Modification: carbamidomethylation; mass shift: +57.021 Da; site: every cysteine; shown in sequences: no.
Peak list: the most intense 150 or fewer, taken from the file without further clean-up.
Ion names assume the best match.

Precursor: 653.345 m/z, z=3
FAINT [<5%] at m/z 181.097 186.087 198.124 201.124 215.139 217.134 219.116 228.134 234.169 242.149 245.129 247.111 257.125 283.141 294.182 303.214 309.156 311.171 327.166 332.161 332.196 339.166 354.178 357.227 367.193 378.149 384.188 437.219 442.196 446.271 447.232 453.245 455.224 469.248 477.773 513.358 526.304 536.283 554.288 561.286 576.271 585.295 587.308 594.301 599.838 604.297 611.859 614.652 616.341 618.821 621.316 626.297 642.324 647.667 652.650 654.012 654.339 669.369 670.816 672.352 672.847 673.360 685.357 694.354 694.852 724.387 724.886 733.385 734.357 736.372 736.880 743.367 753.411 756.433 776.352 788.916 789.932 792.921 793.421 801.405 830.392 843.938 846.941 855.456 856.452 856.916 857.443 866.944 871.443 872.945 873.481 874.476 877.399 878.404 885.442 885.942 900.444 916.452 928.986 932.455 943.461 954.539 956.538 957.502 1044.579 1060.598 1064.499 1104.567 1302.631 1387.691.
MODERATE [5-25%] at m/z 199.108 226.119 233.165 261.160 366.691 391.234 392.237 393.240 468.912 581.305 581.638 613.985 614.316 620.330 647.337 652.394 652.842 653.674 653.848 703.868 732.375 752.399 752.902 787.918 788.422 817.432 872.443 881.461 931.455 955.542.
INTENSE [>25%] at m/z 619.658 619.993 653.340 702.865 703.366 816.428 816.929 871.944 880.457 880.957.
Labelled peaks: y4+ 447.232 | y5+ +E 576.271 | y6+ +R 732.375 | y6++ 366.691 | y10++ 618.821 | y12++ +PA 702.865 | y13++ +V 752.399 | y14++ +A 787.918 | y15++ +G 816.428 | y16++ +Q 880.457 | y16+++ 587.308 | y17++ +P 928.986 | y17+++ 619.658 | b2+ +TP 199.108 | b3+ +Q 327.166 | b4+ +G 384.188 | b5+ +A 455.224 | b6+ +V 554.288 | b9+ +PAY 885.442 | y8-NH3+ 943.461 | y12-NH3+ 1387.691 | y12-NH3++ 694.354 | y16-NH3++ 871.944 | b2-H2O+ 181.097 | b3-H2O+ 309.156 | b5-H2O+ 437.219 | b6-H2O+ 536.283 | precursor-H2O+++ 647.337 | precursor+++ 653.340 | int(QG) 186.087 | int(PQ-CO) 198.124 | int(PQ) 226.119 | int(GAV) 228.134 | int(QGA) 257.125 | int(PQG) 283.141 | int(PAY) 332.161 | int(PQGA) 354.178 | int(PQGAV) 453.245 | int(PAYLLD) 673.360 | y6++ 13C 367.193 | y17+++ 13C 619.993 | y17+++ 13C2 620.330 | precursor-H2O+++ 13C 647.667 | precursor+++ 13C 653.674 | precursor+++ 13C2 654.012 | y12-NH3++ 13C 694.852 | y12++ 13C 703.366 | y12++ 13C2 703.868 | y6+ 13C 733.385 | y13++ 13C 752.902 | y14++ 13C 788.422 | y15++ 13C 816.929 | y15++ 13C2 817.432 | y16-NH3++ 13C 872.443 | y16-NH3++ 13C2 872.945 | y16++ 13C 880.957 | y16++ 13C2 881.461
ID: TPQGAVPAYLLDREGQSR
Estimated confidence: 99%
Other candidates: -
Modifications: none; Calculated monoisotopic mass: 1957.0017 Da; Intensity explained: 69%; Bonds covered: 11 of 17; Source protein: Ribosome biogenesis protein NSA2 homolog (NSA2, O95478); Residues: 81-98; Order not fixed by the main ion series: P7-A8, L10-D12, G15-R18

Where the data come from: Sample species: Homo sapiens. Sample details: run type: fraction series; material: cell lysate tryptic digest; method: 2D SCX-RP UHPLC-MS/MS, long gradients; fraction: SCX 50 mM salt step. Protease used: trypsin. Fragment ions were generated by HCD.